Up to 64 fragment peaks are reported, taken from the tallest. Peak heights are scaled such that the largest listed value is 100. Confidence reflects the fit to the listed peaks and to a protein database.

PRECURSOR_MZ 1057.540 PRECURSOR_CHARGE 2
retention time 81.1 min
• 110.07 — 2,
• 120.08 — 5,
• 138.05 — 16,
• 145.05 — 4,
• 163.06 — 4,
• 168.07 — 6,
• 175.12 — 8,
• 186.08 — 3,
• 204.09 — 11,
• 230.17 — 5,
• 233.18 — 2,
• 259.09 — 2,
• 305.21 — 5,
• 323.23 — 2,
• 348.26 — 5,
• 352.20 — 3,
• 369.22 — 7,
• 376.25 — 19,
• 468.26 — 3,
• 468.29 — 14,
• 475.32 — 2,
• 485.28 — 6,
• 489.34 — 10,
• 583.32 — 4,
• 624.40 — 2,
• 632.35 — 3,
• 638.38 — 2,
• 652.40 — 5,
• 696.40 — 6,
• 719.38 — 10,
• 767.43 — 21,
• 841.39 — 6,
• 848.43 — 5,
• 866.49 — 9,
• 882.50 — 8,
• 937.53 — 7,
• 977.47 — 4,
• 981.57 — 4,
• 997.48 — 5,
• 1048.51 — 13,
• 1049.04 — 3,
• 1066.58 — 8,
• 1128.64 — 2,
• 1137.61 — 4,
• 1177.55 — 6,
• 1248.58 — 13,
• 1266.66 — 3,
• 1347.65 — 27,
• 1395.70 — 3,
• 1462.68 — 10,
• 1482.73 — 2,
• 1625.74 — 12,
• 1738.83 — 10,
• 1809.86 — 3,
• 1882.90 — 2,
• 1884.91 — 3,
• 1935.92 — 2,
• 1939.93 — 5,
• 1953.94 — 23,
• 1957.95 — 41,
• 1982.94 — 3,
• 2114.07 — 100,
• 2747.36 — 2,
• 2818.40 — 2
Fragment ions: 2114.07: prec | 1347.65: y13 | 767.43: b4 | 376.25: b1 | 1048.51: y10 | 1248.58: y12 | 1625.74: y15 | 489.34: b2 | 1462.68: y14 | 719.38: y7 | 1738.83: y16 | 866.49: b5 | 175.12: y1 | 1066.58: b7 | 937.53: b6 | 485.28: y5 | 1177.55: y11 | 652.40: b3 | 848.43: y8 | 305.21: tag ion | 348.26: a1 | 120.08: immonium F | 1137.61: b8 | 977.47: y9 | 1266.66: b9 | 1049.04: prec-NH3++ | 468.26: y5-NH3 | 1395.70: b10 | 632.35: y6 | 1482.73: b11 | 624.40: a3 | 259.09: int. EE
Call: (+304.21)-ALYDVAEAEESFPAAAR
Chance of being right: 99%
Formula: C88[13C]7H145N21[15N]2O31
Theoretical neutral mass: 2113.0652 Da
Explained intensity: 62%
Backbone bonds with an ion: 13 of 16
Taxon: Rattus norvegicus

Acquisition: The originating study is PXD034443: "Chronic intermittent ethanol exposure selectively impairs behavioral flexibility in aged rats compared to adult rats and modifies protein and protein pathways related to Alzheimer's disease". Species sampled: Rattus norvegicus. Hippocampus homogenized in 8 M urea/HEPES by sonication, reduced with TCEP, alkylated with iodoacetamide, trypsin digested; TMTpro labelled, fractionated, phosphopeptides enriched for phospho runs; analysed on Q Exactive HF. Recorded for this sample: material: hippocampus; time: young adult (8 weeks old at start); tmt mix: ethanol gavage and water gavage rats; fraction: 14. The peptides come from proteins digested with trypsin. Data acquired on Q Exactive HF.